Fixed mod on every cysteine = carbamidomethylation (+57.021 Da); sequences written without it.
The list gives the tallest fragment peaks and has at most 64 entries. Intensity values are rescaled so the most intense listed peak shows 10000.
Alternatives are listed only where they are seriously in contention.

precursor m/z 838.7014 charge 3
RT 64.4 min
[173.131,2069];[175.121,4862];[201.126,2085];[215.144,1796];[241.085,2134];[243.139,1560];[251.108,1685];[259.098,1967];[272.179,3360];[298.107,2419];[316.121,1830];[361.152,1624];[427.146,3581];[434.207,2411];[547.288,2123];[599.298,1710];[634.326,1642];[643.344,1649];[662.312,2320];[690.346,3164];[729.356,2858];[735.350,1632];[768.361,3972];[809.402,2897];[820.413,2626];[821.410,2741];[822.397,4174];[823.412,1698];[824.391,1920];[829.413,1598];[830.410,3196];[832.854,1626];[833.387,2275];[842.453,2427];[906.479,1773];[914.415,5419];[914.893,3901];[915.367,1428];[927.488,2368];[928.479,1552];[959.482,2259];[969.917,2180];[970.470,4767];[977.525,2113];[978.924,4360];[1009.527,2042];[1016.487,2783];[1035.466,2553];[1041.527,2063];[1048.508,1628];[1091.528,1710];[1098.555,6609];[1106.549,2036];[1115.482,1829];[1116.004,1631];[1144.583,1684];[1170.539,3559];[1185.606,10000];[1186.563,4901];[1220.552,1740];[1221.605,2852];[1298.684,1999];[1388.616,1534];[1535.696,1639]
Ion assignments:
| m/z | ion |
|---|---|
| 175.121 | y1 +R |
| 634.326 | y4 +WLC |
| 822.397 | y6 +ST |
| 1016.487 | y8 +GH |
| 1388.616 | y11 +DEQ |
| 1535.696 | y12 +F |
| 768.361 | y12^2+ |
| 832.854 | y13^2+ +E |
| 914.415 | y14^2+ +Y |
| 978.924 | y15^2+ +E |
| 1035.466 | y16^2+ +L |
| 316.121 | b3 +EGE |
| 969.917 | y15-18^2+ |
| 298.107 | b3-18 |
| 427.146 | b4-18 |
Match: EGEELEYEFDEQGHSTWLCR
Certainty: 90%
Modified residues: only the fixed ones; Formula: C108H152N28O40S; Theoretical neutral mass: 2513.0441 Da; Error: +15.2 ppm; Explained intensity: 26%; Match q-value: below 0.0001; Measured neutral mass: 2513.082 Da

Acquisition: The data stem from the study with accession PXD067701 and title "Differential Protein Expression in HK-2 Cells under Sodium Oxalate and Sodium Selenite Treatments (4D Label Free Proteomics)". The sample originates from Homo sapiens. Experimental condition: strain: HK-2; material: cells. Digested with trypsin. Instrument and fragmentation method: Q Exactive, HCD.